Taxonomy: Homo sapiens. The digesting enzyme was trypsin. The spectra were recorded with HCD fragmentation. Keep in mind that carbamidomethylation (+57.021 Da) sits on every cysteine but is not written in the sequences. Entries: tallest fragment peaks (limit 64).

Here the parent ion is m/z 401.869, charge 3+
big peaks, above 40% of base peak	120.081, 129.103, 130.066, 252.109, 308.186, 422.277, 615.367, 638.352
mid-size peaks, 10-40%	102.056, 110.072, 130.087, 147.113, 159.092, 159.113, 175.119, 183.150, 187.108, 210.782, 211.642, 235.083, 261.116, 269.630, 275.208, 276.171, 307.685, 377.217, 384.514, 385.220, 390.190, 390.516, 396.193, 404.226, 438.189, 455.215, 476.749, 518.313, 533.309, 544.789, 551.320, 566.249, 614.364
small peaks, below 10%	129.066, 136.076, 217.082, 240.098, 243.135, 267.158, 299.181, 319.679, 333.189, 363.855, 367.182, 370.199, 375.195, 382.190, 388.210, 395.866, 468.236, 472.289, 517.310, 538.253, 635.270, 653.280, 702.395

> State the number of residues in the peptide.
9 residues in total.

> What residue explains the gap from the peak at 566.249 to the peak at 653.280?
The gap amounts to 87.031; the matching residue is serine (S) at residue mass 87.032.

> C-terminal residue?
K, that is, lysine.

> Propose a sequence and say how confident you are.
NHWQSEFKK, 99%

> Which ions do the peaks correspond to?
Imm-E = 102.056 | Imm-H = 110.072 | Imm-F = 120.081 | y1-H2O = 129.103 | y1-NH3 = 130.087 | y1 = 147.113 | Imm-W = 159.092 | y3 2+ = 211.642 | int SE = 217.082 | b2-NH3 = 235.083 | b2 = 252.109 | y4-H2O 2+ = 267.158 | y2 = 275.208 | int FK = 276.171 | y5 2+ = 319.679 | y8 3+ = 363.855 | y6-NH3 2+ = 375.195 | prec-H2O 3+ = 395.866 | prec-NH3 3+ = 396.193 | y3 = 422.277 | b3 = 438.189 | y7-NH3 2+ = 468.236 | y7 2+ = 476.749 | y4-H2O = 533.309 | a4 = 538.253 | y4 = 551.320 | b4 = 566.249 | b5-H2O = 635.270 | y5 = 638.352 | b5 = 653.280